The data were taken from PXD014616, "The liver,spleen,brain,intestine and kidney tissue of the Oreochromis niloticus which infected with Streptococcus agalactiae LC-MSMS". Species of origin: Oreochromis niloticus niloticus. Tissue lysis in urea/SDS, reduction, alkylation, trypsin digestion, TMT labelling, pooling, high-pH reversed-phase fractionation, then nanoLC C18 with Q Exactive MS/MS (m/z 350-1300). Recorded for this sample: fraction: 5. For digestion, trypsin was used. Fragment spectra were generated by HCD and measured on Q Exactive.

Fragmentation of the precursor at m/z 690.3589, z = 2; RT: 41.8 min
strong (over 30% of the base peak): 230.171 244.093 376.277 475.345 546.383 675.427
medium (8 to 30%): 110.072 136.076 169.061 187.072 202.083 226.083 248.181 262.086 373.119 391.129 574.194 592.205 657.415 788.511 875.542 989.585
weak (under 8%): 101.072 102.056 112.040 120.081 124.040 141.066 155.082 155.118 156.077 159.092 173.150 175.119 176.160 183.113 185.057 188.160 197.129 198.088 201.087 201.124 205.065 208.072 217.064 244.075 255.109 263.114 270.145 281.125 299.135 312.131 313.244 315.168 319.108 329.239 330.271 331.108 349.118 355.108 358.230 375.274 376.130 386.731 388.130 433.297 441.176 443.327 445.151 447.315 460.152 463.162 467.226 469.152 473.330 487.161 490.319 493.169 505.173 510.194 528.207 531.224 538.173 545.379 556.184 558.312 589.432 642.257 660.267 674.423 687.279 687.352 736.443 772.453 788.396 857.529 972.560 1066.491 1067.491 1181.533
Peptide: (+42.01)-SGGM(+15.99)NSIEAVK(+229.16) (confident)
Mods: acetylation on the N-terminus, oxidation on M4 and a TMT 6/10/11-plex tag on K11 | Matched intensity: 71% | Cleavages seen: 9 of 10 | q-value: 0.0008 | From protein: Uncharacterized protein (LOC100708478, A0A669C855) | Position in protein: 2-12 | Protein's organism: Oreochromis niloticus | Neutral mass: 1378.703 Da | Order not shown by the fragments: S1-G2
Fragment assignments:
  102.056 a1
  169.061 b2-H2O
  183.113 internal-SI-H2O
  187.072 b2
  201.087 internal-EA
  201.124 internal-SI
  202.083 internal-NS
  205.065 internal-GM(+15.99)
  226.083 b3-H2O
  230.171 cleaved tag
  244.093 b3
  262.086 internal-M(+15.99)N
  315.168 internal-NSI
  319.108 internal-GM(+15.99)N
  331.108 internal-M(+15.99)NS-H2O
  349.118 internal-M(+15.99)NS
  373.119 b4-H2O
  376.130 internal-GGM(+15.99)N
  376.277 y1
  391.129 b4
  441.176 b5-CH4SO
  475.345 y2
  487.161 b5-H2O
  505.173 b5
  528.207 b6-CH4SO
  546.383 y3
  574.194 b6-H2O
  592.205 b6
  657.415 y4-H2O
  675.427 y4
  687.279 b7-H2O
  788.511 y5
  857.529 y6-H2O
  875.542 y6
  972.560 y7-NH3
  989.585 y7